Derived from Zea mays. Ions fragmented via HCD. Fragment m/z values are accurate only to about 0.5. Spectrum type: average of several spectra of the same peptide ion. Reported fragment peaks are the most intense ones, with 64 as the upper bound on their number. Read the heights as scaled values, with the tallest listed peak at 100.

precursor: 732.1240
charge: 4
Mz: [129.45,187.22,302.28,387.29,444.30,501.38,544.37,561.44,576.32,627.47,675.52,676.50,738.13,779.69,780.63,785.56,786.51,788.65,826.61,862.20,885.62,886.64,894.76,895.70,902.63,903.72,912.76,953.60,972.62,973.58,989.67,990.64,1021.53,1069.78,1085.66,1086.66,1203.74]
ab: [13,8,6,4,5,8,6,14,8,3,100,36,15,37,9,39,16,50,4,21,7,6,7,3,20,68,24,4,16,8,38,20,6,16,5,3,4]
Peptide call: ARDNSLKPADYEGGTFTISNLGGPFGIK
Confidence: fairly high, 90%
Modified residues: none
Molecular formula: C130H201N35O42
Calculated mass: 2924.4668 Da
Matched intensity: 86%
Backbone bonds with an ion: 11 of 27
Peak identities: 561.44 y5, 675.52 y7 +GG, 902.63 y9 +NL, 989.67 y10 +S, 1203.74 y12 +TI, 544.37 b5, 785.56 b7 +LK, 953.60 b9 +PA, 738.13 b14^2+, 912.76 b17^2+ +TFT, 1069.78 b20^2+ +ISN, 885.62 y9-NH3, 972.62 y10-NH3, 1085.66 y11-NH3, 779.69 b15-H2O^2+, 903.72 b17-H2O^2+, 788.65 y8 or b15^2+, 862.20 b16^2+ or y25^3+, 676.50 y7 13C, 786.51 b7 13C, 973.58 y10-NH3 13C, 990.64 y10 13C, 1086.66 y11-NH3 13C